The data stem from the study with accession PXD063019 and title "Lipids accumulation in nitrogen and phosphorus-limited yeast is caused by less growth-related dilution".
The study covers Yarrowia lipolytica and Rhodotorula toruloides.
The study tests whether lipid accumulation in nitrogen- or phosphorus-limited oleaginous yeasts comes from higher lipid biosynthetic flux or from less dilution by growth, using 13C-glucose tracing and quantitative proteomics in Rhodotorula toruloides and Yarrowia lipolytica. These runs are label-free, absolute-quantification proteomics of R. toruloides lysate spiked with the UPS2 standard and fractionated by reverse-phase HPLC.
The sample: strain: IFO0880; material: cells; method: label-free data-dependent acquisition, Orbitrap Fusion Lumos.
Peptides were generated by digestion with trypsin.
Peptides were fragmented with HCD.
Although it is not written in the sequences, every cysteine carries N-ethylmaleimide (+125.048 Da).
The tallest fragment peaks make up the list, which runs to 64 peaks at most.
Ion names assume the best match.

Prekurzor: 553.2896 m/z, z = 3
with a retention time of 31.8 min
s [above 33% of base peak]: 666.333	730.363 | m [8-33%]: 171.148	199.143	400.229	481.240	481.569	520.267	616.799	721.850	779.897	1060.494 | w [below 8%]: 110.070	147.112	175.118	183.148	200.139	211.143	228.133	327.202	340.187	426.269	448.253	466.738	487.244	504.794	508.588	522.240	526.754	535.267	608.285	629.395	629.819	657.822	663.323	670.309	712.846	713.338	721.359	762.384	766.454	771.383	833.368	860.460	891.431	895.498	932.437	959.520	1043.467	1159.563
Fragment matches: 110.07 = Imm-H; 171.15 = a2+; 175.12 = y1+; 199.14 = b2+; 200.14 = int. VQ-CO; 228.13 = int. VQ; 327.20 = b3+; 400.23 = y3+; 426.27 = b4+; 466.74 = y7++; 487.24 = y11+++; 520.27 = y12+++; 526.75 = y8-NH3++; 535.27 = y8++; 608.29 = y9-NH3++; 616.80 = y9++; 629.82 = b10++; 657.82 = y10-NH3++; 666.33 = y10++; 721.36 = y11-H2O++; 721.85 = y11-NH3++; 730.36 = y11++; 771.38 = y12-NH3++; 779.90 = y12++
Interpretation: VVQVYHFNRDPQR
Reliability: 99%
Molecular formula: C74H112N24O20 | Calculated monoisotopic mass: 1656.8485 Da | Precursor error: -0.9 ppm | Share of listed intensity explained: 78% | Backbone bonds with an ion: 8 of 12